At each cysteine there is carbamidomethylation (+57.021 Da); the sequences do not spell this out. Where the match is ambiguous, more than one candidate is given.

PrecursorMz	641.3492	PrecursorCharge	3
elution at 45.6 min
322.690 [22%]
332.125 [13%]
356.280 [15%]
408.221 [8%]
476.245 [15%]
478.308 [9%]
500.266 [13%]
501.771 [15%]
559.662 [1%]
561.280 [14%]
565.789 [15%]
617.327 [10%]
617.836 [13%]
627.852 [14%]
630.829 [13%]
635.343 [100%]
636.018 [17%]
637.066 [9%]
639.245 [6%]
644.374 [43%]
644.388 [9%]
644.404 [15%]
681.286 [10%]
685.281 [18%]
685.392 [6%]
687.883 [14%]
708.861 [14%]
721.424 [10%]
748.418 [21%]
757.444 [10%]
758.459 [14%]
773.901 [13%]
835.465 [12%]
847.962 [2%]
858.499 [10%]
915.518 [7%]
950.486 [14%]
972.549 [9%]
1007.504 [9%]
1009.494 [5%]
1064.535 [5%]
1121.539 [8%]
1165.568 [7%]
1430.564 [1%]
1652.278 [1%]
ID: KYTLEISDGGTINAQALK (confidence 99%)
Modified residues: none | Molecular formula: C84H140N22O29 | Calculated mass: 1921.0157 Da | Share of listed intensity explained: 50% | Species: Chlamydomonas reinhardtii | Measured neutral mass: 1921.026 Da | Stretches of unproven order: K1-L4, N13-K18
Annotated peaks: 644.37 -> y6; 322.69 -> y6 2+; 757.44 -> y7 +I; 858.50 -> y8 +T; 915.52 -> y9 +G; 972.55 -> y10 +G; 708.86 -> y14 2+; 635.34 -> b5; 748.42 -> b6 +I; 835.47 -> b7 +S; 950.49 -> b8 +D; 1007.50 -> b9 +G; 1064.54 -> b10 +G; 1165.57 -> b11 +T; 617.33 -> b5-H2O; 630.83 -> b12-H2O 2+

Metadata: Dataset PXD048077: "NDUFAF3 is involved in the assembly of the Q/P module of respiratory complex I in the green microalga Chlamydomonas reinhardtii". Sampled organism(s): Chlamydomonas reinhardtii. Conditions of this sample: material: purified mitochondria; extract: immunoprecipitation eluate. Enzyme used for proteolysis: trypsin. Acquisition was done on Q Exactive.